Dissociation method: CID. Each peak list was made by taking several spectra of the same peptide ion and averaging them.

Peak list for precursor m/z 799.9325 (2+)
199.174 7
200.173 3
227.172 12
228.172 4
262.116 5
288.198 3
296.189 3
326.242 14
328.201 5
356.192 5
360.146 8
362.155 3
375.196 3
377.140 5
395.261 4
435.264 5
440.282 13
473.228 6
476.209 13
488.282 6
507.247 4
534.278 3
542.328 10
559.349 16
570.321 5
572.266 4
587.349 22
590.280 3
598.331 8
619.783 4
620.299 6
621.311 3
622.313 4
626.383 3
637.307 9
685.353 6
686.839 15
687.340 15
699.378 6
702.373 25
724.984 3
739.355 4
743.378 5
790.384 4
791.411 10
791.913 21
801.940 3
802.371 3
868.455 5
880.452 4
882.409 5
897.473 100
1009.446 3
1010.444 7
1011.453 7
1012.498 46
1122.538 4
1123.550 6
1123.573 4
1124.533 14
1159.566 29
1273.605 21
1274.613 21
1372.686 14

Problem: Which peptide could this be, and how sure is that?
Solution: LLVNFDPTTYFLR (near certain, 99%)

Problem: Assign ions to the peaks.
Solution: y7 at 897.47, y8 at 1012.50, y9 at 1159.57, b6 at 702.37, b5 at 587.35, y10 iso1 at 1274.61, y10 at 1273.61, a5 at 559.35, y11++ iso1 at 687.34, y11++ at 686.84, y11 at 1372.69, b3 at 326.24, internal VNFD at 476.21, b4 at 440.28, b2 at 227.17, parent-NH3++ at 791.41, y10++ at 637.31, internal FDP at 360.15, y4 at 598.33, a2 at 199.17, b6-NH3 at 685.35, y5 at 699.38, b5-NH3 at 570.32, y3 at 435.26, internal NF at 262.12, y12++ at 743.38, internal NFD at 377.14, y7-NH3 at 880.45, b2 iso1 at 228.17, y2 at 288.20

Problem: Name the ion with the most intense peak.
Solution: Ion: y7. m/z: 897.473. Corresponds to the last 7 residues (PTTYFLR), charge 1+.

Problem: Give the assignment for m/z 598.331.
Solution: The peak at m/z 598.331 is assigned to y4, which represents the last 4 residues (YFLR), charge 1+.

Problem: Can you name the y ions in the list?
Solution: y2, y3, y4, y5, y7, y8, y9, y10, y11 and y12.

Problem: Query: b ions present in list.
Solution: b2, b3, b4, b5 and b6.